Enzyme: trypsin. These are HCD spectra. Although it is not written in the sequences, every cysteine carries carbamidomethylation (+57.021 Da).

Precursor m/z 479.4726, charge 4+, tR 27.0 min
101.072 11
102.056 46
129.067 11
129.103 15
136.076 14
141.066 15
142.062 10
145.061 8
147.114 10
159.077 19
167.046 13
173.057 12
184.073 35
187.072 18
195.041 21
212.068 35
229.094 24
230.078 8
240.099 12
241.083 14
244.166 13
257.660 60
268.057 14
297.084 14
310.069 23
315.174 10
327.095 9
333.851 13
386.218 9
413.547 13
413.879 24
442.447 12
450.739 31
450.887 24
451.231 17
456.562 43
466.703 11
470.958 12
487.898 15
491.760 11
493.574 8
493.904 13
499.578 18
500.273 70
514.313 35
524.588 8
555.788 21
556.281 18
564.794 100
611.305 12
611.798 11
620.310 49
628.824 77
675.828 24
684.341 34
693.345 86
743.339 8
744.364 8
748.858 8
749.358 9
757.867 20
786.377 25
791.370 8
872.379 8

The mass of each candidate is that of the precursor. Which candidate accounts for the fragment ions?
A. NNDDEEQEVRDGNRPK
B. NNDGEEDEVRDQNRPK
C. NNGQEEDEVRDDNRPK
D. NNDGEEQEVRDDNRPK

Option D, NNDGEEQEVRDDNRPK.

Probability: 0.99
Matched peaks:
ion	m/z
y9++	564.794
y11++	693.345
y10++	628.824
y8++	500.273
y4++	257.660
y10-NH3++	620.310
immonium E	102.056
b2-NH3	212.068
y4	514.313
y11-H2O++	684.341
y7++	450.739
y13++	786.377
b2	229.094
y9-H2O++	555.788
y12++	757.867
int(GE-CO)	159.077
y9-NH3++	556.281
int(GE)	187.072
y1-H2O	129.103
y2	244.166
y8+++	333.851
int(DG)	173.057
immonium Q	101.072
y8-NH3++	491.760
y1	147.114
y5++	315.174
y12-NH3++	749.358
b3-NH3	327.095
y13+++	524.588
y6	744.364
y12-H2O++	748.858
int(ND)	230.078
int(DG-CO)	145.061